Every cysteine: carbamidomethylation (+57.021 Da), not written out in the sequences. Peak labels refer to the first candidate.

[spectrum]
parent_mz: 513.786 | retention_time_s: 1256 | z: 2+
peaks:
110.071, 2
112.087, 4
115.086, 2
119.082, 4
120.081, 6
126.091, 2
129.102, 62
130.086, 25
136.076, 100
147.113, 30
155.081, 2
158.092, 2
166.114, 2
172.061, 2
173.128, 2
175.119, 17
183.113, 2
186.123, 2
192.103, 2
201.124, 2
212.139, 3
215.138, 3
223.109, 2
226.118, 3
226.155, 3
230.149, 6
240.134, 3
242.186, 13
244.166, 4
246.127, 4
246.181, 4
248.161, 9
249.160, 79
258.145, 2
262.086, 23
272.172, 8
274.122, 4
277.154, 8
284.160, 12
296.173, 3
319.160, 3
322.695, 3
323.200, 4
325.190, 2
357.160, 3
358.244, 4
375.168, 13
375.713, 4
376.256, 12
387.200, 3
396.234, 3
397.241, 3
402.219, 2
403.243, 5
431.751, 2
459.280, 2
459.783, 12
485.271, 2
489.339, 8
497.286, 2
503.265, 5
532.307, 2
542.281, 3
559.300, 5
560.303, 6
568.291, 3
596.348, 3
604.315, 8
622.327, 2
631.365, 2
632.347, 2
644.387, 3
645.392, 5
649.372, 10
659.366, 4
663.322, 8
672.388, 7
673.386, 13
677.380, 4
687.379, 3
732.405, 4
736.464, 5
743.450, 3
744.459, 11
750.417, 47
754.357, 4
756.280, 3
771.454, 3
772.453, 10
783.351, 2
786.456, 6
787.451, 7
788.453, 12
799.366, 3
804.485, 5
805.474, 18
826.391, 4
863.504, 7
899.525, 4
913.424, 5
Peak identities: 147.11 = y1 +K | 248.16 = y2 +T | 376.26 = y3 +K | 489.34 = y4 +L | 649.37 = y5 +C | 325.19 = y5 2+ | 750.42 = y6 +T | 375.71 = y6 2+ | 863.50 = y7 +I | 277.15 = b2 +YI | 129.10 = y1-H2O | 130.09 = y1-NH3 | 230.15 = y2-H2O | 358.24 = y3-H2O | 631.37 = y5-H2O | 632.35 = y5-NH3 | 732.41 = y6-H2O | 249.16 = a2 | 215.14 = internal IT | 242.19 = internal LK | 246.13 = internal CL-CO | 262.09 = internal TC | 274.12 = internal CL | 357.16 = internal ITC-H2O | 375.17 = internal ITC | 402.22 = internal CLK | 503.27 = internal TCLK | 136.08 = imm. Y
Peptide call: YITCLKTK
Estimated confidence: 0.99
Modifications: only the fixed ones | Chemical formula: C46H79N11O13S | Monoisotopic mass: 1025.5580 Da | Bond coverage: 7 of 7 | Precursor neutral mass: 1025.557 Da

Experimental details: The sample: run type: standard. Ions fragmented via HCD. Material: synthetic peptides.